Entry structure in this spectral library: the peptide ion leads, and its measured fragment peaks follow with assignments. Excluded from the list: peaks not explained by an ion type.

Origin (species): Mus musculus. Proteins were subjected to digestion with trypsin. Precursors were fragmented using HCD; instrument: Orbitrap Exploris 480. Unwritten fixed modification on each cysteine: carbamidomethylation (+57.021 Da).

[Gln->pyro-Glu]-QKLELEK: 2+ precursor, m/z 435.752
1) 129.103: 1.00 "y1-18"
2) 147.113: 0.45 "y1"
3) 240.135: 0.35 "b2"
4) 130.087: 0.33 "y1-17"
5) 631.369: 0.28 "y5"
6) 389.241: 0.19 "y3"
7) 518.284: 0.17 "y4"
8) 353.220: 0.16 "b3"
9) 258.145: 0.16 "y2-18"
10) 102.055: 0.15 "imm E"
11) 276.156: 0.13 "y2"
12) 482.262: 0.11 "b4"
13) 335.210: 0.09 "b3-18"
14) 500.276: 0.09 "y4-18"
15) 222.124: 0.09 "b2-18"
16) 464.253: 0.07 "b4-18"
17) 595.347: 0.07 "b5"
18) 101.071: 0.05 "imm Q"
Posterior probability: 0.99

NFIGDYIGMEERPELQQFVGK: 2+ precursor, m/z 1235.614
1) 262.120: 1.00 "b2"
2) 1227.100: 0.87 "p-17(2+)"
3) 234.125: 0.80 "a2"
4) 204.135: 0.68 "y2"
5) 375.204: 0.63 "b3"
6) 962.490: 0.62 "y16(2+)"
7) 1647.826: 0.55 "y14"
8) 303.204: 0.45 "y3"
9) 1105.061: 0.45 "y19(2+)"
10) 450.273: 0.40 "y4"
11) 1048.519: 0.39 "y18(2+)"
12) 710.317: 0.34 "b6"
13) 1226.600: 0.34 "p-18(2+)"
14) 129.103: 0.26 "y1-18"
15) 120.081: 0.25 "imm F"
16) 1045.570: 0.25 "y9"
17) 1011.480: 0.24 "b9"
18) 693.289: 0.23 "b6-17"
19) 1425.653: 0.23 "b12"
20) 823.404: 0.23 "b7"
21) 547.253: 0.23 "b5"
22) 578.340: 0.21 "y5"
23) 682.323: 0.18 "a6"
24) 1330.718: 0.18 "y11"
25) 1201.672: 0.18 "y10"
26) 1459.755: 0.17 "y12"
27) 147.114: 0.17 "y1"
28) 880.433: 0.15 "b8"
29) 1760.903: 0.15 "y15"
30) 1010.983: 0.15 "b17(2+)"
31) 806.378: 0.15 "b7-17"
32) 136.076: 0.15 "imm Y"
33) 1084.523: 0.14 "b18(2+)"
34) 1178.591: 0.14 "y20(2+)"
35) 706.395: 0.13 "y6"
36) 819.479: 0.13 "y7"
37) 1892.900: 0.12 "b16"
38) 186.124: 0.12 "y2-18"
39) 795.409: 0.12 "a7"
40) 101.072: 0.12 "imm Q"
41) 880.947: 0.11 "y15(2+)"
Posterior probability: 0.99

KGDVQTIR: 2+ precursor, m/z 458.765
1) 788.430: 1.00 "y7"
2) 450.254: 0.51 "p-17(2+)"
3) 175.120: 0.50 "y1"
4) 616.381: 0.23 "y5"
5) 731.417: 0.18 "y6"
6) 517.312: 0.13 "y4"
7) 449.756: 0.12 "p-18(2+)"
8) 101.072: 0.11 "imm Q"
9) 301.152: 0.08 "b3"
10) 186.124: 0.08 "b2"
11) 101.108: 0.07 "a1"
12) 112.087: 0.07 "imm R-17"
13) 389.255: 0.06 "y3"
14) 158.093: 0.05 "y1-17"
Posterior probability: 0.99